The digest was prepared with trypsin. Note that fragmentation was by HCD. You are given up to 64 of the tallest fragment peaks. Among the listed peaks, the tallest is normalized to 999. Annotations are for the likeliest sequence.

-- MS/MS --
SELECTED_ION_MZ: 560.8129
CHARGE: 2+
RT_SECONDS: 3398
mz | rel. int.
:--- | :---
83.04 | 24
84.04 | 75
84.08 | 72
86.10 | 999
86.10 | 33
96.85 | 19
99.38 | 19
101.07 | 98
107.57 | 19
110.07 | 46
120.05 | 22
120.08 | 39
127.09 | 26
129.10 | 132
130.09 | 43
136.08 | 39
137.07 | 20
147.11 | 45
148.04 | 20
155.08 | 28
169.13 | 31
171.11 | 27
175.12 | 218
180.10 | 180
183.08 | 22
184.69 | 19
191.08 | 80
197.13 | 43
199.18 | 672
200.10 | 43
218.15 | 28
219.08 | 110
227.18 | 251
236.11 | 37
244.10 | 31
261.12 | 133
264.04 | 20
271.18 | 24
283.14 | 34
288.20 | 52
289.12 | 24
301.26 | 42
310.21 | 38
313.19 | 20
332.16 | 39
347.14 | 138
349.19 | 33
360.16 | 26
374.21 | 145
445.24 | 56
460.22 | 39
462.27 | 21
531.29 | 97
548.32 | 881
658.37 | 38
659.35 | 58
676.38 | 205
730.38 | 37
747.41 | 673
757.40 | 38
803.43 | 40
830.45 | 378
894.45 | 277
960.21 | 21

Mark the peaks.
y1 +R at 175.12 | y2 +I at 288.20 | y4 +PY at 548.32 | y5 +Q at 676.38 | y6 +A at 747.41 | y7 +M[+15.9949] at 894.45 | b2 +LL at 227.18 | b3 +M[+15.9949] at 374.21 | b4 +A at 445.24 | y2-NH3 at 271.18 | y4-NH3 at 531.29 | y5-NH3 at 659.35 | y6-NH3 at 730.38 | y7-CH4SO at 830.45 | b3-CH4SO at 310.21 | a2 at 199.18 | M[+15.9949]A-CO internal at 191.08 | AQ internal at 200.10 | M[+15.9949]A internal at 219.08 | LM[+15.9949] internal at 261.12 | LM[+15.9949]A internal at 332.16 | M[+15.9949]AQ internal at 347.14 | LM[+15.9949]AQ internal at 460.22 | imm. Q-NH3 at 84.04 | imm. L/I at 86.10 | imm. Q at 101.07 | imm. Y at 136.08

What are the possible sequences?
1. LLM[+15.9949]AQPYIR - 99%

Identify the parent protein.
Elongation factor Ts (PANT1444_LOCUS9675, A0A7S0EL87, Phaeocystis antarctica), residues 208 to 216.

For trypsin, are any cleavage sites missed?
Zero missed sites.